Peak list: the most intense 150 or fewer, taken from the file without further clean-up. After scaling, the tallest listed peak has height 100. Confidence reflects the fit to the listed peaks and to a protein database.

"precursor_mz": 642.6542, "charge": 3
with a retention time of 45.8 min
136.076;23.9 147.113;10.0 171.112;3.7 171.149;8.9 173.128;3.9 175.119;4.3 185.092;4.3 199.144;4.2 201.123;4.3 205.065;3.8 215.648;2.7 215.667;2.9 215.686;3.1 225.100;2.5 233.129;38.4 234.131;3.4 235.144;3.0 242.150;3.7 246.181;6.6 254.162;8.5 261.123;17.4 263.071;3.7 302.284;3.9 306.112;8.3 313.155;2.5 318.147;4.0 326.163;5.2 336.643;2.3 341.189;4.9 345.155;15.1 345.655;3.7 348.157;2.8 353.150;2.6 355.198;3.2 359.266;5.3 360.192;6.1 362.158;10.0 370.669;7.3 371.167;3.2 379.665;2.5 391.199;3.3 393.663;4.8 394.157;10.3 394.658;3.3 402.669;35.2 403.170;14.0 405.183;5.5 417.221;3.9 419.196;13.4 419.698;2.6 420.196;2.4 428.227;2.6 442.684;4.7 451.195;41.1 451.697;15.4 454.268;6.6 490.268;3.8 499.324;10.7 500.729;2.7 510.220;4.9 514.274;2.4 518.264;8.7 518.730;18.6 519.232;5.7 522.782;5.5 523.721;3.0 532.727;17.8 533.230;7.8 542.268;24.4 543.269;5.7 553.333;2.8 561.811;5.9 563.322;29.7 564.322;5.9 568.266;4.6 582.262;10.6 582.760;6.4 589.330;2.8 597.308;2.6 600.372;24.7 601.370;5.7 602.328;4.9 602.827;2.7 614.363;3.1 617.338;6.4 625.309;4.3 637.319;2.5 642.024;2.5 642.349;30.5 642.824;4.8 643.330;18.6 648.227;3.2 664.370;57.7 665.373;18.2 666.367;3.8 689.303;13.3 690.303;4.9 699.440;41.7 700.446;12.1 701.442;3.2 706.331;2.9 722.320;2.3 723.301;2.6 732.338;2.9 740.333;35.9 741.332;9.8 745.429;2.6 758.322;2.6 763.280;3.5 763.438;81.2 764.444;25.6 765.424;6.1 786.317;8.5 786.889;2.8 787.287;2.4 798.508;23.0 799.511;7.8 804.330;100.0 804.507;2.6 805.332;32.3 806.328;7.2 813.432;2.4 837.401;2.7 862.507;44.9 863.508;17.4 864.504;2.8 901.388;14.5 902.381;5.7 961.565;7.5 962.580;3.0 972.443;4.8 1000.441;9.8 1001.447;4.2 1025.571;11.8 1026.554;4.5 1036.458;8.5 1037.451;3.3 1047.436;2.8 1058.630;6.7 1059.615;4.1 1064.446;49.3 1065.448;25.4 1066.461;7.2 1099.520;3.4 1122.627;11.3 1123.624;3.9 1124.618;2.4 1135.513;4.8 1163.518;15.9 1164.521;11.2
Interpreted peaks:
imm(Y)	136.076
y1	147.113
internal VV-CO	171.149
internal VT-CO	173.128
internal PS	185.092
internal VV	199.144
internal VT	201.123
internal GM[Oxidation]	205.065
internal PY-CO	233.129
internal PY-CO 13C	234.131
y2	246.181
b2	254.162
internal PY	261.123
internal M[Oxidation]D	263.071
internal TGM[Oxidation]	306.112
internal GM[Oxidation]I	318.147
b6-NH3++	336.643
b6++	345.155
b6++ 13C	345.655
y3	359.266
internal PYV	360.192
b7-H2O++	393.663
b7-NH3++	394.157
b7-NH3++ 13C	394.658
b7++	402.669
b7++ 13C	403.170
internal VTGM[Oxidation]	405.183
internal TGM[Oxidation]I	419.196
internal TGM[Oxidation]I 13C	420.196
b4	428.227
b8-NH3++	442.684
b8++	451.195
b8++ 13C	451.697
y5-CH4SO	499.324
a5	514.274
b9-H2O++	523.721
b9++	532.727
b9++ 13C	533.230
b5	542.268
b5 13C	543.269
y10++	561.811
y5	563.322
y5 13C	564.322
b10++	582.262
b10++ 13C	582.760
y6-CH4SO	600.372
y6-CH4SO 13C	601.370
b6-CH4SO	625.309
internal PSSNM[Oxidation]D	648.227
y6	664.370
y6 13C	665.373
b6	689.303
b6 13C	690.303
y7-CH4SO	699.440
y7-CH4SO 13C	700.446
b7-CH4SO	740.333
b7-CH4SO 13C	741.332
y7-H2O	745.429
y7	763.438
y7 13C	764.444
b7-H2O	786.317
y8-CH4SO	798.508
y8-CH4SO 13C	799.511
b7	804.330
b7 13C	805.332
b7 13C2	806.328
y8	862.507
y8 13C	863.508
y8 13C2	864.504
b8	901.388
y9-CH4SO	961.565
b9-CH4SO	1000.441
b9-CH4SO 13C	1001.447
y9	1025.571
a9	1036.458
y10-CH4SO	1058.630
b9	1064.446
b9 13C	1065.448
b9 13C2	1066.461
b10-CH4SO	1099.520
y10	1122.627
y10 13C	1123.624
y10 13C2	1124.618
a10	1135.513
b10	1163.518
b10 13C	1164.521
First choice: RPSSNM[Oxidation]DPYVVTGM[Oxidation]IVK
Match probability: 99%
Lower-ranked matches: none
Mods: oxidation on M6 and oxidation on M14
Molecular formula: C82H136N22O27S2
Calculated monoisotopic mass: 1924.9387 Da
Precursor error: +1.1 ppm
Matched intensity: 81%
Bonds covered: 13 of 16
Precursor neutral mass: 1924.941 Da
Residues the ladder does not order: R1-P2, G13-M14

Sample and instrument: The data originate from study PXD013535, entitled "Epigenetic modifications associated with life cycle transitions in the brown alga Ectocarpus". This sample is of Ectocarpus siliculosus origin. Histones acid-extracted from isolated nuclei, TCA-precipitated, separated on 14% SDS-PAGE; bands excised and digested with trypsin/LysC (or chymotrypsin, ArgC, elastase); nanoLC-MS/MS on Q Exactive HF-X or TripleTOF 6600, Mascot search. Sample conditions: strain: Ec32; material: histones from isolated nuclei; extract: acid-extracted histones, SDS-PAGE gel band, protease digest. Digest: trypsin. Setup: Q Exactive HF-X, HCD.